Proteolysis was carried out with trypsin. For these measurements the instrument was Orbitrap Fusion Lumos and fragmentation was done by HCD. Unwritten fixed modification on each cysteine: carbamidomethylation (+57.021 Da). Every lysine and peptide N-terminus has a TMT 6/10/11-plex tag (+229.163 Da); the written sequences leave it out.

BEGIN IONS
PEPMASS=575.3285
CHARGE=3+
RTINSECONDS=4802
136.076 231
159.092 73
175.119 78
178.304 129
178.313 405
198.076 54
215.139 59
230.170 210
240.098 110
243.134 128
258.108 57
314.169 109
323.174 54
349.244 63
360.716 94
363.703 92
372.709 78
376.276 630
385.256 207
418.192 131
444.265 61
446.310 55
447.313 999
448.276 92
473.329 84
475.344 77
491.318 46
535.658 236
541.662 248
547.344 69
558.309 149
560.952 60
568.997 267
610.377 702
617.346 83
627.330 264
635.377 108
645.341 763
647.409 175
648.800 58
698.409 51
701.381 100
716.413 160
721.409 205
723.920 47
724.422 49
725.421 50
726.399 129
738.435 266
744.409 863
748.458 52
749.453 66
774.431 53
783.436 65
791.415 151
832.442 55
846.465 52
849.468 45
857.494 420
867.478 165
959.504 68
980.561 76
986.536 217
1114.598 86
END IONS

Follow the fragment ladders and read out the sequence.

Converting the precursor at m/z 575.3285 (3+) to neutral mass gives 1722.964 Da.

We read the y series from the C-terminus, starting from water plus a proton (19.018):
y1 376.276: +357.258 = K(+229.16)
y2 447.313: +71.037 = A
y3 610.377: +163.064 = Y
y4 738.435: +128.058 = Q
y5 867.478: +129.043 = E
y6 980.561: +113.083 = L/I
The gap from the last y ion to the whole peptide (MH+) is 743.41, which corresponds to a gap, left open

b ions: N-terminus first, starting mass one proton (1.007):
b2 444.265: +443.258 = a mass that would fit D + V, after taking off the terminal +229.16
b3 558.309: +114.044 = N
b4 645.341: +87.032 = S
b5 744.409: +99.068 = V
b6 857.494: +113.085 = L/I
b7 986.536: +129.042 = E
b8 1114.598: +128.062 = Q
From: last b ion; to: whole peptide (MH+ - H2O); difference: 591.36 = a gap, left open

These steps get as far as [443.258]NSVLEQYAK, leaving the gaps open. Leu and Ile weigh the same, so both are written L.

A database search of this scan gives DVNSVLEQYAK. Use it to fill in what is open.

443.258 = (tmt)-DV (calculated 443.258)
Its calculated mass is 1722.956 Da, and the precursor gives 1722.964.

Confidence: 0.99
Marked peaks:
136.08: imm Y
215.14: internal-LE-CO
230.17: cleaved tag
240.10: internal-EQ-H2O
243.13: internal-LE
258.11: internal-EQ
376.28: y1
444.27: b2
447.31: y2
558.31: b3
610.38: y3
617.35: a4
627.33: b4-H2O
645.34: b4
716.41: a5
721.41: y4-NH3
726.40: b5-H2O
738.44: y4
744.41: b5
849.47: y5-H2O
857.49: b6
867.48: y5
980.56: y6
986.54: b7
1114.60: b8